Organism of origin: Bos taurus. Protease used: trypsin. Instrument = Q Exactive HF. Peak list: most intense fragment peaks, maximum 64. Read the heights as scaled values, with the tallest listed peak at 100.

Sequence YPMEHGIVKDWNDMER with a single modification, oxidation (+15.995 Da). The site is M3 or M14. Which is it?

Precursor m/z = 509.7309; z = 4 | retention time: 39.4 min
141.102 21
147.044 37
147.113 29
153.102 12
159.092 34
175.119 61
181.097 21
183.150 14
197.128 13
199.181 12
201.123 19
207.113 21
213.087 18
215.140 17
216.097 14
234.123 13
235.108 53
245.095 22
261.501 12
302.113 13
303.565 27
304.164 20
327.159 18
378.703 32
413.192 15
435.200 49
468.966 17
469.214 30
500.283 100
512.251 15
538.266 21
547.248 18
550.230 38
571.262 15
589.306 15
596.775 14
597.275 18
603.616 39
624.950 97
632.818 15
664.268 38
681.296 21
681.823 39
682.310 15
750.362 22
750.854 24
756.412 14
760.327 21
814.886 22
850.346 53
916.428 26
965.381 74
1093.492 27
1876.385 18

The modification must be on M3, not on M14, to fit y3 at 435.200, y6 at 850.346 and y7 at 965.381. Site = M3; peptide = YPM[+15.9949]EHGIVKDWNDMER.

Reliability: almost certain
What each peak is:
159.09,imm(W)
175.12,y1
245.10,internal-PM[+15.9949]
302.11,internal-DW
304.16,y2
435.20,y3
468.97,y15++++
469.21,y15++++ 13C
547.25,y8++
550.23,y4
596.78,y9++
597.28,y9++ 13C
624.95,y15+++
664.27,y5
681.82,y11++
750.36,y12++
814.89,y13++
850.35,y6
965.38,y7
1093.49,y8